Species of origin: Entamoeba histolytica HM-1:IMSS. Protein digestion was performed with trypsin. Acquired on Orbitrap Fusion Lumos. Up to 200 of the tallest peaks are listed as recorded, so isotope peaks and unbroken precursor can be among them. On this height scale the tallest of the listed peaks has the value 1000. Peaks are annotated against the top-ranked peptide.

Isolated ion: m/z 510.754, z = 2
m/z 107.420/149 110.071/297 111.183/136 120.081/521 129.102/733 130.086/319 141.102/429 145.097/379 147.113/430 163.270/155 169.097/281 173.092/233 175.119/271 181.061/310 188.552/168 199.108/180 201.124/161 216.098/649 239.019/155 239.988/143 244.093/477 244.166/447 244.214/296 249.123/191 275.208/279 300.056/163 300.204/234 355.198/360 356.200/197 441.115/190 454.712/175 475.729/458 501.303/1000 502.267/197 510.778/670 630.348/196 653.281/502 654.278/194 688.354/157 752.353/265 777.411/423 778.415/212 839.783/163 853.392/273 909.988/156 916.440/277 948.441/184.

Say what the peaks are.
120.081 = imm(F) | 129.102 = y1-H2O | 130.086 = y1-NH3 | 147.113 = y1 | 216.098 = a2 | 244.093 = b2 | 275.208 = y2 | 355.198 = int(PEK) | 501.303 = y4 | 630.348 = y5 | 777.411 = y6 | 778.415 = y6 iso1

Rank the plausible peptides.
NEFEPEKK
ID confidence: 99%